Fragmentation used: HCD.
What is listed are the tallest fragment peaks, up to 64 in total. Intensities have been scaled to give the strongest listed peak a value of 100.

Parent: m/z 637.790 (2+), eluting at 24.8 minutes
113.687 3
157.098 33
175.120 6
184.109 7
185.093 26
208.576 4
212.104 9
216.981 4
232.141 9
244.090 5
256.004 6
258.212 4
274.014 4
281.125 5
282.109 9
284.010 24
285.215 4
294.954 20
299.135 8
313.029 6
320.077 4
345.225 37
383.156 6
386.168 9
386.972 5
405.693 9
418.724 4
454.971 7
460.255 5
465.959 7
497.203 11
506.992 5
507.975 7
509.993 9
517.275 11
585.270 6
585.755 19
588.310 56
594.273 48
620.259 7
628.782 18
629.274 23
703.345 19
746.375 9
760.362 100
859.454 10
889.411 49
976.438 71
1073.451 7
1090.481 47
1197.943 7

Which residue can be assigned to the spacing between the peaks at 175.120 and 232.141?
They sit 57.021 apart, and that matches glycine (G) (residue mass 57.021).

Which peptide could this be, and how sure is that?
SPNSEGDAGDLGR 0.99

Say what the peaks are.
ion	m/z
a2	157.098
y1	175.120
PN-28 internal	184.109
b2	185.093
PN internal	212.104
y2	232.141
b3-18	281.125
b3-17	282.109
b3	299.135
y3	345.225
b4	386.168
y4	460.255
b5-18	497.203
y5	517.275
y12-18^2	585.270
y12-17^2	585.755
y6	588.310
y12^2	594.273
precursor-18^2	628.782
precursor-17^2	629.274
y7	703.345
y8	760.362
y9	889.411
y10	976.438
y11-17	1073.451
y11	1090.481

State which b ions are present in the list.
b2, b3 and b4.